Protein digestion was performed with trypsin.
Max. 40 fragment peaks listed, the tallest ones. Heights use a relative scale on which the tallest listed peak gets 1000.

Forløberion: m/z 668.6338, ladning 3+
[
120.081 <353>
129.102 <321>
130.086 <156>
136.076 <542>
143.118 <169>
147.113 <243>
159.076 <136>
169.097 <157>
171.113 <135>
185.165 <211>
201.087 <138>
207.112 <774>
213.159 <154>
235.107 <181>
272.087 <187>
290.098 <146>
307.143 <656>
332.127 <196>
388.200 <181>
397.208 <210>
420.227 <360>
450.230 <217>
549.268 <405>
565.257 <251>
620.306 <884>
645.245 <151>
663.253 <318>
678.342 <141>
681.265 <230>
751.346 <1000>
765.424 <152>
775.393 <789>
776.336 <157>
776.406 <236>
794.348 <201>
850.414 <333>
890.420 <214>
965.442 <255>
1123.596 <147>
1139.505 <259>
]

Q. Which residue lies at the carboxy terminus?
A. Lysine, written K.

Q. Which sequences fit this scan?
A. SFGC(+57.02)GTAIASSDVMAELC(+57.02)K (99%)

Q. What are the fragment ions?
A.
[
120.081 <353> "immonium F"
129.102 <321> "y1-H2O+"
130.086 <156> "y1-NH3+"
136.076 <542> "none"
143.118 <169> "none"
147.113 <243> "y1+"
159.076 <136> "int. GT"
169.097 <157> "none"
171.113 <135> "none"
185.165 <211> "none"
201.087 <138> "int. AE"
207.112 <774> "a2+"
213.159 <154> "none"
235.107 <181> "b2+"
272.087 <187> "int. SSD-H2O"
290.098 <146> "int. SSD"
307.143 <656> "y2+"
332.127 <196> "int. MAE"
388.200 <181> "none"
397.208 <210> "none"
420.227 <360> "y3+"
450.230 <217> "none"
549.268 <405> "y4+"
565.257 <251> "none"
620.306 <884> "y5+"
645.245 <151> "none"
663.253 <318> "b7-H2O+"
678.342 <141> "none"
681.265 <230> "b7+"
751.346 <1000> "y6+"
765.424 <152> "none"
775.393 <789> "none"
776.336 <157> "b8-H2O+"
776.406 <236> "none"
794.348 <201> "b8+"
850.414 <333> "y7+"
890.420 <214> "none"
965.442 <255> "y8+"
1123.596 <147> "none"
1139.505 <259> "y10+"
]

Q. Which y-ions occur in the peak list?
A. y1, y2, y3, y4, y5, y6, y7, y8 and y10.

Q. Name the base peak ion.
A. m/z 751.346 is due to y6+, that is, the last 6 residues (MAELCK), charge 1+.